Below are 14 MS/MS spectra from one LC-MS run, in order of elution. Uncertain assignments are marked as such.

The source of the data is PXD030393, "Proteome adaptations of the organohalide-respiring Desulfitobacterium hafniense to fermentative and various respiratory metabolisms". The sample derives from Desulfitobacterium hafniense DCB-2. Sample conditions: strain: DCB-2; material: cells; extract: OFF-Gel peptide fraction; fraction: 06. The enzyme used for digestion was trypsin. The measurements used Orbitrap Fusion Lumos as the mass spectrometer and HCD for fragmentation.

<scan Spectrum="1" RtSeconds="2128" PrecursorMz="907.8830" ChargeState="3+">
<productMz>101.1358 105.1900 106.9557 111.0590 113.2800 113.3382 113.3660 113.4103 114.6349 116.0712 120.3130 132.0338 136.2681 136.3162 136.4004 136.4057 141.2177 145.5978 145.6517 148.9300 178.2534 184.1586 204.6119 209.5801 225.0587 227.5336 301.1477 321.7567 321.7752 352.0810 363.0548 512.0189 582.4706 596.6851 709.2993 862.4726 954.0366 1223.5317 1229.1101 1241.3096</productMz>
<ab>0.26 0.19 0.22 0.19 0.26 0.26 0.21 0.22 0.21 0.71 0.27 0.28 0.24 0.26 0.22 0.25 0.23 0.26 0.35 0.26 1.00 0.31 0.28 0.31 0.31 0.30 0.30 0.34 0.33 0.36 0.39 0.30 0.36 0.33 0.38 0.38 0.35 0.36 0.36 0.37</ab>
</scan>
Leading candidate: no reliable match

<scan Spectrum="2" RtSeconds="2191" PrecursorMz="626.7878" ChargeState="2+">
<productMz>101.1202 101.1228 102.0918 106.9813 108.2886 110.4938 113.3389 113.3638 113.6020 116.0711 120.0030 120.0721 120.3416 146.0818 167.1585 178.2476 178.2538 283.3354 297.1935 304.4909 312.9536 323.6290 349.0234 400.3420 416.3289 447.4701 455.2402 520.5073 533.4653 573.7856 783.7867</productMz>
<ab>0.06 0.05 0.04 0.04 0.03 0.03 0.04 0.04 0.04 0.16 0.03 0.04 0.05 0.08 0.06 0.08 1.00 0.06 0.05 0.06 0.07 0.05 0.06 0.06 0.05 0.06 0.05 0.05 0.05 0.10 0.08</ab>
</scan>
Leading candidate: no peptide assigned

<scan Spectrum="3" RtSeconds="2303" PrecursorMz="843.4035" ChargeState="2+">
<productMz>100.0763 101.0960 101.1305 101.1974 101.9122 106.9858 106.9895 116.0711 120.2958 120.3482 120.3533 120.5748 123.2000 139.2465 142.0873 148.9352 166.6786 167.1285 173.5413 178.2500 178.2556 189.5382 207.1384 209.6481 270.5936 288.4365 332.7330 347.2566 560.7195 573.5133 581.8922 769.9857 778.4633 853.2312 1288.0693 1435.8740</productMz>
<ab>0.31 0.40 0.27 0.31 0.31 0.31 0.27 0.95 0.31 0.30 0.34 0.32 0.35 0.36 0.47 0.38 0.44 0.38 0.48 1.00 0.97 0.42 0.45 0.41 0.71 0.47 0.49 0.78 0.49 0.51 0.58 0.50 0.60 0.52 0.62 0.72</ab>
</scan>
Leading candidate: not identified

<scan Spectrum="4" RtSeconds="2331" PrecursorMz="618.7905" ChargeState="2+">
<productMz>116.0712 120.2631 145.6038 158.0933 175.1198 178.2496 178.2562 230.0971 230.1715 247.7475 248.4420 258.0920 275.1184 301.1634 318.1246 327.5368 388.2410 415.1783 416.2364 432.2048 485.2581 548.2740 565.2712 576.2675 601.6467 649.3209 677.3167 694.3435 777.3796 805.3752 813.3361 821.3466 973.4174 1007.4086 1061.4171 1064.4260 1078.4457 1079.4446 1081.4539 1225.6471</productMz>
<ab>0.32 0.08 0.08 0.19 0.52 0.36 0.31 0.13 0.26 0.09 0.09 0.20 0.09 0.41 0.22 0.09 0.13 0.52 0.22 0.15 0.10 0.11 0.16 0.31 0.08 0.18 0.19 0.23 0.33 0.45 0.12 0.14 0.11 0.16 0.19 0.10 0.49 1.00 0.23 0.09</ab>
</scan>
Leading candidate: [TMT6plex]-GEC[Carbamidomethyl]TQPC[Carbamidomethyl]R
Estimated probability: 70%
Close rivals: n/a
Ions assigned: y1-NH3+ 158.0933 | y1+ 175.1198 | tag ion 230.1715 | y2-NH3+ 318.1246 | a2+ 388.2410 | y3-NH3+ 415.1783 | b2+ 416.2364 | y3+ 432.2048 | a3+ 548.2740 | b3+ 576.2675 | a4+ 649.3209 | b4+ 677.3167 | a5+ 777.3796 | b5+ 805.3752 | y6+ 821.3466

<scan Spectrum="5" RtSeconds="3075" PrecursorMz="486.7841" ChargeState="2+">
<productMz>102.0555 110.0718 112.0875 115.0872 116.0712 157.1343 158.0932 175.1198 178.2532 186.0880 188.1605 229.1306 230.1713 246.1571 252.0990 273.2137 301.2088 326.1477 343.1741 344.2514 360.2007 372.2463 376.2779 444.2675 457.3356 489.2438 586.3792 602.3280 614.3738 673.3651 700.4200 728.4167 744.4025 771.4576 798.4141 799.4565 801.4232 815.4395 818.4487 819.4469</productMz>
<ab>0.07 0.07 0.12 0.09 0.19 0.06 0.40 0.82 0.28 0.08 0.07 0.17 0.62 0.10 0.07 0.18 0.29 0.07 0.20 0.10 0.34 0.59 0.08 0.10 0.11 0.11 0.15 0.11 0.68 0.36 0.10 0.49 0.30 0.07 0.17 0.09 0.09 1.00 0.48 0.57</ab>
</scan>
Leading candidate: none found
Part of the spectrum fits: [TMT6plex]-AALENAR [z=2] - y1+ 175.1198 | y2+ 246.1571 | y3+ 360.2007 | b2+ 372.2463 | y4+ 489.2438 | y5+ 602.3280 | b4+ 614.3738 | y6+ 673.3651 | b5+ 728.4167 | b6+ 799.4565

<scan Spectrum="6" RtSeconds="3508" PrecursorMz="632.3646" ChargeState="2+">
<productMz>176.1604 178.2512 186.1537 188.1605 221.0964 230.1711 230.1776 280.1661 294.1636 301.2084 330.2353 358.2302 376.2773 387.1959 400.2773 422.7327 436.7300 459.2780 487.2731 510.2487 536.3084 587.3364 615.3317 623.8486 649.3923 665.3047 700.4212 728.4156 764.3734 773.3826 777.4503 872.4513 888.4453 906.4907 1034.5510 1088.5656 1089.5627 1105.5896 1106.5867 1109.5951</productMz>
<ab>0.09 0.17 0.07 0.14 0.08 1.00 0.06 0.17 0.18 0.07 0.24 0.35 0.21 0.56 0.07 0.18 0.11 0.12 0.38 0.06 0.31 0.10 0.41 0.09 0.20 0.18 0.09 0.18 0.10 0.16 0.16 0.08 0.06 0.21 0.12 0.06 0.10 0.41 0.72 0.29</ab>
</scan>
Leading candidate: unassigned

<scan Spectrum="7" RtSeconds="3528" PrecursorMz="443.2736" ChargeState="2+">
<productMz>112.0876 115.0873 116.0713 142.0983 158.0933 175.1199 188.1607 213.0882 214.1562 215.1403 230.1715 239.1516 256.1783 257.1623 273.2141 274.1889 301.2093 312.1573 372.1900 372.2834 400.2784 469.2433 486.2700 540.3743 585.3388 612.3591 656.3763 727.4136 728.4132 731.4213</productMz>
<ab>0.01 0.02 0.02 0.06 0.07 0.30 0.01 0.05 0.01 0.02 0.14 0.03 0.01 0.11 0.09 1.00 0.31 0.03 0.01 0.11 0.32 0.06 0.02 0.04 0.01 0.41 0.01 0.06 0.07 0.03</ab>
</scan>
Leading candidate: no peptide assigned

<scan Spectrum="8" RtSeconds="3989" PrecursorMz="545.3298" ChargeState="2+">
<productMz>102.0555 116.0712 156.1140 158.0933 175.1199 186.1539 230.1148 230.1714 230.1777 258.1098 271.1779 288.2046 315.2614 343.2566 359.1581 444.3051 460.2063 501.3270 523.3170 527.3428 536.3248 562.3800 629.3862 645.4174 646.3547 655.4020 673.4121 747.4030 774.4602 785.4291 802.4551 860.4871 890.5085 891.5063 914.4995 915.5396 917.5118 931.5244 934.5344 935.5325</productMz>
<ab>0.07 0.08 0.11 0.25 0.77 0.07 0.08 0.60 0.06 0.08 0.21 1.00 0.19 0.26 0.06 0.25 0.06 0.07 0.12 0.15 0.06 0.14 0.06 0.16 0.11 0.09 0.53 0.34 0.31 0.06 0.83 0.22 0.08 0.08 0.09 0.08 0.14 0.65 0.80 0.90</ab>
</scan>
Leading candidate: [TMT6plex]-LTTQELR
Estimated probability: 70%
Close rivals: n/a
Ions assigned: imm(E) 102.0555 | y1-NH3+ 158.0933 | y1+ 175.1199 | int TQ 230.1148 | tag ion 230.1714 | int QE 258.1098 | y2-NH3+ 271.1779 | y2+ 288.2046 | a1+ 315.2614 | b1+ 343.2566 | int TQE 359.1581 | b2+ 444.3051 | int TTQE 460.2063 | b3-H2O+ 527.3428 | precursor-H2O++ 536.3248 | a4+ 645.4174 | y5+ 646.3547 | b4-H2O+ 655.4020 | b4+ 673.4121 | y6+ 747.4030 | a5+ 774.4602 | b5-NH3+ 785.4291 | b5+ 802.4551 | b6+ 915.5396

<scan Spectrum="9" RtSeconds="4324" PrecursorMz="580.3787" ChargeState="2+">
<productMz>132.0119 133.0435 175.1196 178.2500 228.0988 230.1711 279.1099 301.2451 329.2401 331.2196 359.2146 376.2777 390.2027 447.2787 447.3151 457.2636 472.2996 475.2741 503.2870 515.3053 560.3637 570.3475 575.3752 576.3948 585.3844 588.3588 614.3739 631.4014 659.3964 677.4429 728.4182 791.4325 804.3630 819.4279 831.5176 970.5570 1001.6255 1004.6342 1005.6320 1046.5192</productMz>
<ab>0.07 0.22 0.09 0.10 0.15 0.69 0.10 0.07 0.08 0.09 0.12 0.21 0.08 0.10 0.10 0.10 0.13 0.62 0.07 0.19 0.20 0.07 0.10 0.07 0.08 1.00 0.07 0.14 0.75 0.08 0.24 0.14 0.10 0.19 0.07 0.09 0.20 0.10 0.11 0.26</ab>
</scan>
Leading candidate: [TMT6plex]-EILAAGK[TMT6plex]
Estimated probability: 40%
Close rivals: [TMT6plex]-VGDLVAK[TMT6plex] (10%)
The fragments do not clearly separate these candidates.
Ions assigned for the first candidate: tag ion 230.1711 | a1+ 331.2196 | b1+ 359.2146 | y1+ 376.2777 | b2+ 472.2996 | y4+ 575.3752 | b3+ 585.3844

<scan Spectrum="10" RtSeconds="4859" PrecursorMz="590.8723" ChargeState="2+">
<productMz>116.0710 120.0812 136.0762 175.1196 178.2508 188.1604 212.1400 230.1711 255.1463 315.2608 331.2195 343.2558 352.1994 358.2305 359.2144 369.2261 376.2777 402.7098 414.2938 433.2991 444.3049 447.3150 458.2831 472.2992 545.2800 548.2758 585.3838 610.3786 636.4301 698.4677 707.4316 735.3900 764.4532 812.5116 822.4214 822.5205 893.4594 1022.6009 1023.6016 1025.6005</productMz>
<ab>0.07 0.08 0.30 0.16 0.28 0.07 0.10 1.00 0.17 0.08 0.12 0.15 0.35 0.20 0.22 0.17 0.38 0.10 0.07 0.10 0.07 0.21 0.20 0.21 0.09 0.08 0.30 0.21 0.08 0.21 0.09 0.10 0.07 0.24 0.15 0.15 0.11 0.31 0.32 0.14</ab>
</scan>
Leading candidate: [TMT6plex]-EIILNPPR
Estimated probability: 75%
Close rivals: n/a
Ions assigned: y1+ 175.1196 | tag ion 230.1711 | y2-NH3+ 255.1463 | a1+ 331.2195 | y3-NH3+ 352.1994 | b1+ 359.2144 | y3+ 369.2261 | a2+ 444.3049 | b2+ 472.2992 | b3+ 585.3838 | b4+ 698.4677 | b5+ 812.5116 | y7+ 822.5205

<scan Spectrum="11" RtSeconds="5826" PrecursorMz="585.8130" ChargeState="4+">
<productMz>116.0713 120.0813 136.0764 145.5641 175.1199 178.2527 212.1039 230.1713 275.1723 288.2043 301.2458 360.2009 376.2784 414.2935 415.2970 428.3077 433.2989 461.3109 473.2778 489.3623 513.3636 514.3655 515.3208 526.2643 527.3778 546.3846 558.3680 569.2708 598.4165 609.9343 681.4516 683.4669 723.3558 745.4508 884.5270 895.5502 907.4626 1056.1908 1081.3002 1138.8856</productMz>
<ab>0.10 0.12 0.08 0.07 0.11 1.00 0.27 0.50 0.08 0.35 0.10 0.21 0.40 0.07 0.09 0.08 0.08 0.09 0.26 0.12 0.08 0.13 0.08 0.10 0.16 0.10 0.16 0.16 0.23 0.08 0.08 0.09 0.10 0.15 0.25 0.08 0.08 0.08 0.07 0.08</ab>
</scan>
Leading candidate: no confident match

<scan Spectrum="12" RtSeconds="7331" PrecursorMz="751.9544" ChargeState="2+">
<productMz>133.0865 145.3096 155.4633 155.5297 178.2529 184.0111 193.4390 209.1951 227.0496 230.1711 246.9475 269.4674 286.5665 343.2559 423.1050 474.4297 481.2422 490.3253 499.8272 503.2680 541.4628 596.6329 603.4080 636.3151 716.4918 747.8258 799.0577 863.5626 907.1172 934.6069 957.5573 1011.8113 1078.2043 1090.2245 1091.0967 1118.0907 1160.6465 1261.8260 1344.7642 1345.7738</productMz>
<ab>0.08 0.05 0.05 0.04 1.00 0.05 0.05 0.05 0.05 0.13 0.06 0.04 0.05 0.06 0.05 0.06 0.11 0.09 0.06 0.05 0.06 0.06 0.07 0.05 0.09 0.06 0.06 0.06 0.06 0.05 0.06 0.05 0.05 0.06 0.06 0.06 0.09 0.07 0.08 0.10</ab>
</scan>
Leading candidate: [TMT6plex]-LFILFAAPPER
Estimated probability: 85%
Close rivals: n/a
Ions assigned: tag ion 230.1711 | b1+ 343.2559 | y4-NH3+ 481.2422 | b2+ 490.3253 | b3+ 603.4080 | b4+ 716.4918 | b5+ 863.5626 | b6+ 934.6069 | y10+ 1160.6465

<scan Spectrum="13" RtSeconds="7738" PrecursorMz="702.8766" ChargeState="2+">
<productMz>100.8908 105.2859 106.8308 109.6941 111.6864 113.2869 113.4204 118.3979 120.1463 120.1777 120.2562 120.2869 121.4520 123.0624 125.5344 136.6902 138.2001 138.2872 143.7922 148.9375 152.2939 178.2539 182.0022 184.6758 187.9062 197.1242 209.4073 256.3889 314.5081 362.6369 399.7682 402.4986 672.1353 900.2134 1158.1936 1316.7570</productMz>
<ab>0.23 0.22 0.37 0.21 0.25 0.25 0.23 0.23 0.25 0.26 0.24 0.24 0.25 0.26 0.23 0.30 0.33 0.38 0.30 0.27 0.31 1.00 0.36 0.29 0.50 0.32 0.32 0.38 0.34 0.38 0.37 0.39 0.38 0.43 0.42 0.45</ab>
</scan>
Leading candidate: no peptide assigned

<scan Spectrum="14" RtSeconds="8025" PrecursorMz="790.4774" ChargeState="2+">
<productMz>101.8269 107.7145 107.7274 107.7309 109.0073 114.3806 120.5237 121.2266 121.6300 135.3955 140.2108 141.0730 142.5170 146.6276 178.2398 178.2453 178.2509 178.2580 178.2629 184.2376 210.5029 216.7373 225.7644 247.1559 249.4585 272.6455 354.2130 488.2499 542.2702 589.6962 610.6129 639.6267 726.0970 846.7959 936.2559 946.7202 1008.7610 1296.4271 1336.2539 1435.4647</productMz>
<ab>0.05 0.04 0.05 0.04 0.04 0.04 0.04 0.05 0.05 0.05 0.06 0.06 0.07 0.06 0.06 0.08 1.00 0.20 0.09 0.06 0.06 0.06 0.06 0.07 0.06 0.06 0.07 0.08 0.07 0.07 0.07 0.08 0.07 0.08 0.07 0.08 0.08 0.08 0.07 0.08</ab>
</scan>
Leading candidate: none found